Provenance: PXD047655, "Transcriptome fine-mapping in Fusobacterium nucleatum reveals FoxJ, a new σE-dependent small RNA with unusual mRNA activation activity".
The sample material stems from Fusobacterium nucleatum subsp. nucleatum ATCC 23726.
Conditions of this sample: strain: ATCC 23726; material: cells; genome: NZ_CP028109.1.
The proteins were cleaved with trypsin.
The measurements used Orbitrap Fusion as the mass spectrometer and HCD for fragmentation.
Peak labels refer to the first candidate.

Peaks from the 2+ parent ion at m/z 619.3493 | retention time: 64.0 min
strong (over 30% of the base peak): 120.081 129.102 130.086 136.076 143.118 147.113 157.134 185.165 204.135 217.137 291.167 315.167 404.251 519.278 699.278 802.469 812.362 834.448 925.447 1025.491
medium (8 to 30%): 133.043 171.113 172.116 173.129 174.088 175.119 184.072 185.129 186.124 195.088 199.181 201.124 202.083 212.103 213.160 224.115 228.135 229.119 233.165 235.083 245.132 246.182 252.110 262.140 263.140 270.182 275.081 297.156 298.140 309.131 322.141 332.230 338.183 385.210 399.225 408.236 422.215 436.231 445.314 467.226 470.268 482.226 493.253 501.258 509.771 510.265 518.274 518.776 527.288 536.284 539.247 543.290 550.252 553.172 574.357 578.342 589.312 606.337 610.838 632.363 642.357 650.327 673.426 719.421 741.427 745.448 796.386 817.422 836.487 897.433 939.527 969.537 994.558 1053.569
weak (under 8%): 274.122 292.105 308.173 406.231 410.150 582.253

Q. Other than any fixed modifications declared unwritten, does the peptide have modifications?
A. No modification to report.

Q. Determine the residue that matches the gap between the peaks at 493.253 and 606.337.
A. For a gap of 113.084, the match is leucine or isoleucine (L/I), with residue mass 113.084.

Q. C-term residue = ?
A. K, that is, lysine.

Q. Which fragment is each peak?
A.
y1+ +K: 147.11
y2+ +G: 204.14
y3+ +S: 291.17
y4+ +L: 404.25
y5+ +D: 519.28
y6+ +I: 632.36
y7+ +L: 745.45
y8+ +G: 802.47
y9+ +H: 939.53
y9++: 470.27
y10+ +N: 1053.57
y10++: 527.29
b2+ +AI: 185.13
b4+ +NH: 436.23
b5+ +G: 493.25
b6+ +L: 606.34
b7+ +I: 719.42
b8+ +D: 834.45
y1-H2O+: 129.10
y1-NH3+: 130.09
y2-H2O+: 186.12
y6-NH3++: 308.17
y10-NH3++: 518.78
b6-NH3+: 589.31
b8-NH3+: 817.42
a2+: 157.13
a4+: 408.24
a6+: 578.34
precursor-NH3++: 610.84
internal NHG: 309.13
internal GLID: 399.23
internal INHG: 422.22

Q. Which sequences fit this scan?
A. AINHGLIDLSGK 99%
Likely interfering peptide: LGVDIVVHSATK, charge 2, m/z 619.86; its peaks: b2+ 171.11, b3+ 270.18, b4+ 385.21, y4+ 406.23, y5+ 543.29, y6+ 642.36, y7+ 741.43, y9+ 969.54